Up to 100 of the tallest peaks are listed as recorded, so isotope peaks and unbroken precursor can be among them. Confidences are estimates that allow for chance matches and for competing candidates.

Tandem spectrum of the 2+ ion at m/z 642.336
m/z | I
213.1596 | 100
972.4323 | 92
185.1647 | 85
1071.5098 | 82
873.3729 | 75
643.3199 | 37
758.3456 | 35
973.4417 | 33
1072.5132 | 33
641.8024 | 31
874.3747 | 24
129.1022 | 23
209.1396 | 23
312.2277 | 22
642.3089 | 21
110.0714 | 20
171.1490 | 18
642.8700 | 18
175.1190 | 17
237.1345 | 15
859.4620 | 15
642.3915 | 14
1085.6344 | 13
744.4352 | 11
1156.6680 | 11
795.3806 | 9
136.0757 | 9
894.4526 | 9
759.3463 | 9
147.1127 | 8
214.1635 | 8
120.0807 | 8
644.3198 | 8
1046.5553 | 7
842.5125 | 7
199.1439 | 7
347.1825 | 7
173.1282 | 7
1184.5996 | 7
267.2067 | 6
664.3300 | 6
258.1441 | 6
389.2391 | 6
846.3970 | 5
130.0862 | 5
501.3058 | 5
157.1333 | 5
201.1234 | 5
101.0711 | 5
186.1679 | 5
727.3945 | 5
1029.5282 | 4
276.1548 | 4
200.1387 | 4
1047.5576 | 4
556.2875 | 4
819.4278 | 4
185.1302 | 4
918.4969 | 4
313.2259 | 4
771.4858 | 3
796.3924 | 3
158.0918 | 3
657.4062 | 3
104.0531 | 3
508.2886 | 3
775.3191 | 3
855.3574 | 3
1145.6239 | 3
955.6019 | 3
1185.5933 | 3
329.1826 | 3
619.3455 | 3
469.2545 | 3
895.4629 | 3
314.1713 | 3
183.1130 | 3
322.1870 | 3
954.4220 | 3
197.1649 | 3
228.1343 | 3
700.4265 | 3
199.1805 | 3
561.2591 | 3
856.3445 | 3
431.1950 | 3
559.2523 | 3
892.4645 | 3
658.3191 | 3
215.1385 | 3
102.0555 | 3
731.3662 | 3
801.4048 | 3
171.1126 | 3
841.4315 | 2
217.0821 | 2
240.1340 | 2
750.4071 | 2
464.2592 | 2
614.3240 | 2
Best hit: VLVVDDSSFFR, high
PTMs: none
Chemical formula: C59H90N14O18
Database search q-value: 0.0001
Protein match: Protein-glutamate methylesterase/protein-glutamine glutaminase 1 (cheB1, Q9KQD8)
Taxon: Vibrio cholerae
Neutral mass: 1282.657 Da
Stretches of unproven order: D6-S7
Fragment ions:
m/z 120.0807: imm F
m/z 158.0918: y1-NH3
m/z 171.1490: internal VV-CO
m/z 175.1190: y1
m/z 185.1647: a2
m/z 186.1679: a2 M+1
m/z 199.1439: internal VV
m/z 213.1596: b2
m/z 214.1635: b2 M+1
m/z 312.2277: b3
m/z 314.1713: internal VVD
m/z 322.1870: y2
m/z 469.2545: y3
m/z 556.2875: y4
m/z 758.3456: y6
m/z 759.3463: y6 M+1
m/z 855.3574: y7-H2O
m/z 856.3445: y7-NH3
m/z 873.3729: y7
m/z 874.3747: y7 M+1
m/z 954.4220: y8-H2O
m/z 972.4323: y8
m/z 973.4417: y8 M+1
m/z 1071.5098: y9
m/z 1072.5132: y9 M+1
m/z 1184.5996: y10
m/z 1185.5933: y10 M+1

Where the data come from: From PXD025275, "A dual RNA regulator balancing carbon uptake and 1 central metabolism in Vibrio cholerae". The sample analysed here came from Vibrio cholerae O1 biovar El Tor str. N16961. Sample conditions: material: cell lysate immunoprecipitate; genotype: wild type with empty vector control; treatment: anti-FLAG pull-down; medium: LB; time: mid-log phase. Protease for the digest: trypsin. MS2 spectra: HCD, acquired on Q Exactive Plus.